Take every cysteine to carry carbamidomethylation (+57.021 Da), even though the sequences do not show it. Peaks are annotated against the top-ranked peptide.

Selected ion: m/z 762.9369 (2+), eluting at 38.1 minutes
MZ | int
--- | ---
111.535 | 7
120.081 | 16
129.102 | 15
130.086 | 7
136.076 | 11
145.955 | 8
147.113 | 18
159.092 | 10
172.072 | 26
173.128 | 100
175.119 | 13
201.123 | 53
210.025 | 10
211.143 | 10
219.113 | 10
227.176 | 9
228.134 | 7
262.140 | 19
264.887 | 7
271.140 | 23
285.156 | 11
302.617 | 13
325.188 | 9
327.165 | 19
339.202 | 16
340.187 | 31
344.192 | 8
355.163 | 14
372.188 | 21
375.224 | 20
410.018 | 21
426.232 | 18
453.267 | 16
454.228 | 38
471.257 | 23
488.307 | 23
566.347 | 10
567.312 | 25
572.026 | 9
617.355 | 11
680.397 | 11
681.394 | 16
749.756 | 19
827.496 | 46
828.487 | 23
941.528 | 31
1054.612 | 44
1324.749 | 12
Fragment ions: 147.113 = y1 +K; 262.140 = y2 +D; 375.224 = y3 +I; 488.307 = y4 +I; 617.355 = y5 +E; 941.528 = y8 +NPL; 1054.612 = y9 +I; 1324.749 = y12 +GNV; 201.123 = b2 +SL; 372.188 = b4 +GN; 471.257 = b5 +V; 129.102 = y1-H2O; 130.086 = y1-NH3; 355.163 = b4-NH3; 454.228 = b5-NH3; 567.312 = b6-NH3; 173.128 = a2; 344.192 = a4; 172.072 = int GN; 211.143 = int PL; 227.176 = int II; 228.134 = int IN; 271.140 = int GNV; 285.156 = int LGN; 325.188 = int INP; 340.187 = int PLE
Call: SLGNVINPLEIIDK, probability 99%
Chemical formula: C68H117N17O22
Precursor error: +2.2 ppm
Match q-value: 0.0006
Species: Plasmodium falciparum

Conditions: Biological source: Plasmodium falciparum 3D7. Sample details: material: asexual blood-stage parasites (saponin-isolated); extract: anti-HA immunoprecipitate. Proteins were proteolysed with trypsin. Mass spectrometer: Q Exactive HF. Fragmentation method: HCD.